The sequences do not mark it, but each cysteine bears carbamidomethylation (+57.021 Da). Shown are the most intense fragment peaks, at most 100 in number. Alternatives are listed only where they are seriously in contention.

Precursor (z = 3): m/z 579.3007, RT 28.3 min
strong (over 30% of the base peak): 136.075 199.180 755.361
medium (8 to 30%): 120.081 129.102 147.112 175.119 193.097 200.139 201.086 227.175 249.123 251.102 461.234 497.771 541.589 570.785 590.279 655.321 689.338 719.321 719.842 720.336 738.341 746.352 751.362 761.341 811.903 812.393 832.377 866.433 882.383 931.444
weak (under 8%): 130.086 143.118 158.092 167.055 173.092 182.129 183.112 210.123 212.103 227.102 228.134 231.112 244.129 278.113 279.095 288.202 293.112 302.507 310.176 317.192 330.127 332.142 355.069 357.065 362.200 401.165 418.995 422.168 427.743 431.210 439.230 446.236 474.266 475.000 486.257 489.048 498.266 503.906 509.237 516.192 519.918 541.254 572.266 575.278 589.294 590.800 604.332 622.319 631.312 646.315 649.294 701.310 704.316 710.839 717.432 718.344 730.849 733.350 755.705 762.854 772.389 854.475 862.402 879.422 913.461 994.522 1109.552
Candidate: LIAEEADKKYEEAAR (99%)
PTMs: none; Monoisotopic mass: 1734.8788 Da; Precursor mass error: +0.8 ppm; Explained intensity: 46%; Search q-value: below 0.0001; Precursor neutral mass: 1734.880 Da; Order not fixed by the main ion series: none
Fragment annotation:
136.075	immonium Y
158.092	y1-NH3
173.092	int. AE-CO
175.119	y1
199.180	a2
201.086	int. AE
227.175	b2
244.129	int. DK
293.112	int. YE
317.192	y3
330.127	int. AEE
401.165	int. AEEA
446.236	y4
497.771	y8 2+
503.906	y13 3+
575.278	y5
590.800	y10 2+
646.315	y11-H2O 2+
655.321	y11 2+
710.839	y12-H2O 2+
719.842	y12 2+
720.336	y6-H2O
738.341	y6
746.352	y13-H2O 2+
755.361	y13 2+
772.389	b14-H2O 2+
811.903	y14 2+
866.433	y7
994.522	y8
1109.552	y9
Probable co-eluting peptide: DYQELM[+15.9949]NTK [z=2] - y1 147.112, b2 279.095, y3 362.200, y4 509.237, y5 622.319, y6 751.362, y7 879.422

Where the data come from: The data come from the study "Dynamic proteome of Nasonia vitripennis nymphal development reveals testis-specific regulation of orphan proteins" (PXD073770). The sample comes from Nasonia vitripennis. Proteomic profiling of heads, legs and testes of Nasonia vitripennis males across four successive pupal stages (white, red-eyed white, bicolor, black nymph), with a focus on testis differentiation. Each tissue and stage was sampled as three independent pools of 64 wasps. The digesting enzyme was trypsin. Instrument | Q Exactive HF.